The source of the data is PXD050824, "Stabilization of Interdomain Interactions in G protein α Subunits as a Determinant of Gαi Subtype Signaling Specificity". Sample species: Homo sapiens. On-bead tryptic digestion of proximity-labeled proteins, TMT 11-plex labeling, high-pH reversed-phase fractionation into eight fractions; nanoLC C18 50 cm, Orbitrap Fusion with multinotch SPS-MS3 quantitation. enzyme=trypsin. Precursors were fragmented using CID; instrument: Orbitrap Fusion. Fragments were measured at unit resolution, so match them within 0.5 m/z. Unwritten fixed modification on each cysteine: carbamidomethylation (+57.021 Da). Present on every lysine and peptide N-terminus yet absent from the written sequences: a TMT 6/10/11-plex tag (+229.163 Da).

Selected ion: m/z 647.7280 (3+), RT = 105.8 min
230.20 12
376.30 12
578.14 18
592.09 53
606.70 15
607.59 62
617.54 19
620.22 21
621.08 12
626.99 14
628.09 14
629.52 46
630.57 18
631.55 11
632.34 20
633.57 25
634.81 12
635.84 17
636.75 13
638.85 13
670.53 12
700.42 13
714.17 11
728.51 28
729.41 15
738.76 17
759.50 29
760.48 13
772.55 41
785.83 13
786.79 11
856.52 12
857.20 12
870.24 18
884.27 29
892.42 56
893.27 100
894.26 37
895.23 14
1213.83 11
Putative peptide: GTLQVPKPFSGPVR 90%
Molecular formula: C84[13C]8H151N21[15N]2O22
Monoisotopic mass: 1940.1613 Da
Backbone bonds with an ion: 5 of 13
Protein match: Oxysterol-binding protein-related protein 3 (OSBPL3, Q9H4L5)
Species: Homo sapiens
Measured neutral mass: 1940.162 Da
Order not shown by the fragments: G1-Q4, P6-K7, P8-F9, S10-V13
Assignments: y7+ at 759.50, y9+ at 1213.83, y9++ at 607.59, b4+ at 629.52, b5+ at 728.51, b7++ at 592.09, b9++ at 714.17, b13++ at 884.27, a5+ at 700.42, b4+ 13C at 630.57, b5+ 13C at 729.41, y7+ 13C at 760.48